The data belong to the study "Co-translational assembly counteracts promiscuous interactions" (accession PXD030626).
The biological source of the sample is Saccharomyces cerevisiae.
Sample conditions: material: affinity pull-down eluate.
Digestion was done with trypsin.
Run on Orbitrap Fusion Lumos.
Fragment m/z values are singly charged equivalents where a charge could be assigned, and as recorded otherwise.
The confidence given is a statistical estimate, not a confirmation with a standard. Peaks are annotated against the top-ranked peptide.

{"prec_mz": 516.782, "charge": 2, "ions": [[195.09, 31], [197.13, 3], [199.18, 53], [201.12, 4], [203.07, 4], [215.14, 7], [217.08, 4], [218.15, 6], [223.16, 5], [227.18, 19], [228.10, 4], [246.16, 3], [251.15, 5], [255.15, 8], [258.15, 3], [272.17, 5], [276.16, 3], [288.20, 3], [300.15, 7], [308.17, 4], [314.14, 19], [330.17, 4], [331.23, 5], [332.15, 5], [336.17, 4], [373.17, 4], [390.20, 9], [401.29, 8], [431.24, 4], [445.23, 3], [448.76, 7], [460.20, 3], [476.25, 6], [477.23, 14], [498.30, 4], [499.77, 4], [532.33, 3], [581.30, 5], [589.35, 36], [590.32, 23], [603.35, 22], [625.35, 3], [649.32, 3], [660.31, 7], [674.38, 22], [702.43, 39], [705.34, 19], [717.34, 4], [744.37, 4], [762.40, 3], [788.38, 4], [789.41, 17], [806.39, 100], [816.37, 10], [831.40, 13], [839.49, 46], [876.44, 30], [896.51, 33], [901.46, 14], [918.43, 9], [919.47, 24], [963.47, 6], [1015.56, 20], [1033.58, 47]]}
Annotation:
mz,ion
199.18,a2
227.18,b2
258.15,y2-H2O
276.16,y2
330.17,internal LTD
373.17,y3-NH3
390.20,y3
460.20,y4-NH3
477.23,y4
590.32,y5
705.34,y6
788.38,y7-H2O
806.39,y7
901.46,y8-H2O
919.47,y8
Top candidate: ILTDLSNEK 99%
Mods: none | Chemical formula: C44H77N11O17 | Monoisotopic mass: 1031.5499 Da | Matched intensity: 35% | Bonds covered: 7 of 8 | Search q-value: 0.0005 | From protein: Casein kinase II subunit alpha (CKA1, P15790) | Location: 85-93 | Protein's organism: Saccharomyces cerevisiae | Neutral mass: 1031.549 Da | Residues whose order the peaks leave open: E8-K9